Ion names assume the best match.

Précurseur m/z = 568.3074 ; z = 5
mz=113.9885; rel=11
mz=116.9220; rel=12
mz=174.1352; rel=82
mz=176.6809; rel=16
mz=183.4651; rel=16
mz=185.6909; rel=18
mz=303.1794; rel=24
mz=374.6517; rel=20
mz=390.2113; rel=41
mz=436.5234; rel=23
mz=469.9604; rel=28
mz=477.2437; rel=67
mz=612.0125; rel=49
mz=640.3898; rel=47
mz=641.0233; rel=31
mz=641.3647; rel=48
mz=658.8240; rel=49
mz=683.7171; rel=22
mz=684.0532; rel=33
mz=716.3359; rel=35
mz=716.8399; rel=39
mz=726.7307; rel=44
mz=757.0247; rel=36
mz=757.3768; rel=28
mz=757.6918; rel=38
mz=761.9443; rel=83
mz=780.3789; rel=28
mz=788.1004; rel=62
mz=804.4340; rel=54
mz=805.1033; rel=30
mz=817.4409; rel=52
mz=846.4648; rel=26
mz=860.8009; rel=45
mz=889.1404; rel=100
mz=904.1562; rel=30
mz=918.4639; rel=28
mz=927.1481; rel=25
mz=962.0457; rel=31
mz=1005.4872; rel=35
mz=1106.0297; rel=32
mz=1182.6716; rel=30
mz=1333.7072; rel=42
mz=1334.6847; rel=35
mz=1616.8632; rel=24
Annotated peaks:
z8 918.4639
z9 1005.4872
z12++ 658.8240
z13++ 716.3359
z14++ 780.3789
z21+++ 788.1004
z24+++ 889.1404
c1 174.1352
c2 303.1794
c3 390.2113
c4 477.2437
c11++ 640.3898
c12+++ 469.9604
c13++ 761.9443
c16+++ 612.0125
c17+++ 641.0233
c18+++ 683.7171
c21+++ 804.4340
c18+++ iso1 684.0532
z13++ iso1 716.8399
Suggested sequence: RESSRPVKPPKKDVPDSQQHPAPEK
How sure: probable
Chemical formula: C122H201N39O39 | Mass error: +2.2 ppm | Explained intensity: 57% | Backbone bonds with an ion: 11 of 24 | Species: Homo sapiens | Measured neutral mass: 2836.501 Da | Order not shown by the fragments: R5-K11, V14-D16, Q19-P21, A22-K25

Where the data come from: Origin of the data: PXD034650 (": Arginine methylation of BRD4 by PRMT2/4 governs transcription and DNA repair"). Source organism: Homo sapiens. Sample details: strain: HEK293T; material: Myc-BRD4 immunoprecipitate gel band; genotype: overexpression of Myc-BRD4. The enzyme used for digestion was trypsin. Mass spectrometer: Orbitrap Fusion Lumos. Fragmentation method: ETD.